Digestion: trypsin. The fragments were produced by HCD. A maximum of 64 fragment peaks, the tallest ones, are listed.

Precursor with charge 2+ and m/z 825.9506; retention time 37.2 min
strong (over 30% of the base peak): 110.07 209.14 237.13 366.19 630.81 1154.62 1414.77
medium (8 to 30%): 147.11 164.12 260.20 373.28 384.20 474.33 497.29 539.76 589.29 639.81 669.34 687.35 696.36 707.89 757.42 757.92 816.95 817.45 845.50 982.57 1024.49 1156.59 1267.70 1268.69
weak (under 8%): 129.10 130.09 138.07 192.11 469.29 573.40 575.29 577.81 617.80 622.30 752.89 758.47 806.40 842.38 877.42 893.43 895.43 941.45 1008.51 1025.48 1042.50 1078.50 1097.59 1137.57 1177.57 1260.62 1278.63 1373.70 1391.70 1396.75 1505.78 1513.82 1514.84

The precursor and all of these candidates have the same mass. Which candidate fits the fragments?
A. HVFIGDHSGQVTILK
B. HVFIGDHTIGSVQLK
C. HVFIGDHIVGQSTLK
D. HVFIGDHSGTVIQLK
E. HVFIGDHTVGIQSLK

A, peptide HVFIGDHSGQVTILK. Matching b and y ions: 30 for A, 20 for B, 20 for C, 22 for D and 20 for E.

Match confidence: 99%
Peaks accounted for: b2 = 237.13, a2 = 209.14, b12-H2O++ = 630.81, y13 = 1414.77, b3-H2O = 366.19, immonium H = 110.07, y11 = 1154.62, b3 = 384.20, b12++ = 639.81, y13++ = 707.89, y2 = 260.20, y9 = 982.57, y12 = 1267.70, b13-H2O++ = 687.35, b4 = 497.29, y4 = 474.33, b11++ = 589.29, b6 = 669.34, y14++ isotope = 757.92, b10++ = 539.76, p-H2O++ isotope = 817.45, y14++ = 757.42, y1 = 147.11, p-H2O++ = 816.95, y3 = 373.28, y8 = 845.50, b13++ = 696.36, b11 = 1177.57, y1-H2O = 129.10, y10 = 1097.59, b13 = 1391.70, b10 = 1078.50, b14++ = 752.89, y7 = 758.47, b12-H2O = 1260.62, a4 = 469.29, b7 = 806.40, y13-H2O = 1396.75, b12 = 1278.63, y5 = 573.40, b13-H2O = 1373.70, y1-NH3 = 130.09, b8 = 893.43, y11++ = 577.81